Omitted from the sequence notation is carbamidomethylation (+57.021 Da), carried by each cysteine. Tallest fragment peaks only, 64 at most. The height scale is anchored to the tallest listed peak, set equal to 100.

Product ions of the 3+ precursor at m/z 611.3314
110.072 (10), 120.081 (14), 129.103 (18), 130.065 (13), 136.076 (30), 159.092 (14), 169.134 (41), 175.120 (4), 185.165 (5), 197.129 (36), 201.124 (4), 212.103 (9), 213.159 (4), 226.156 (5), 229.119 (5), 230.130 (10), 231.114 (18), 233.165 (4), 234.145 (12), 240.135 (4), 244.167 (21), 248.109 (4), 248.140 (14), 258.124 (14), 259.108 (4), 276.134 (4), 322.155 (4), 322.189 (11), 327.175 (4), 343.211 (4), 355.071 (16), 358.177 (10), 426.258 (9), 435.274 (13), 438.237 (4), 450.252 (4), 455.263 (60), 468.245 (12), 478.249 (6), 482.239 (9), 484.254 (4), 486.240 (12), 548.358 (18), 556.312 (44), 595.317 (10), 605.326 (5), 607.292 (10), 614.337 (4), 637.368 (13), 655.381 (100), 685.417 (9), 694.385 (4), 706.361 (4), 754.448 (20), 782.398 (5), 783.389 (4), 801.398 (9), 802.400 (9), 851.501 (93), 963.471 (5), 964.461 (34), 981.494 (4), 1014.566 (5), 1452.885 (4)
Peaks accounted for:
120.081,imm F
129.103,y1-H2O+
136.076,imm Y
159.092,imm W
169.134,int. PV-CO
197.129,int. PV
201.124,int. VT
212.103,int. PN
226.156,y2-H2O+
229.119,int. VE
244.167,y2+
248.140,a2+
258.124,b2-H2O+
259.108,b2-NH3+
276.134,b2+
358.177,b3-NH3+
426.258,y8++
438.237,y4-NH3+
455.263,y4+
478.249,int. KWY
482.239,b7-H2O++
486.240,b4-H2O+
556.312,y5+
605.326,prec-H2O+++
607.292,int. EKWY
614.337,b5-H2O+
637.368,y6-H2O+
655.381,y6+
754.448,y7+
801.398,b6-NH3+
802.400,b6-NH3+ iso1
851.501,y8+
963.471,b7-H2O+
964.461,b7-NH3+
981.494,b7+
1014.566,y9+
Candidate peptides:
1. QFVEKWYPVVTPNPK - 99%
Modifications: none
Precursor mass error: +3.0 ppm
Share of listed intensity explained: 76%
Cleavages seen: 8 of 14
From protein: Disabled homolog 2-interacting protein (DAB2IP, Q5VWQ8)
Location: 305-319

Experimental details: Biological source: Homo sapiens. The digestion used trypsin. The method of fragmentation was HCD.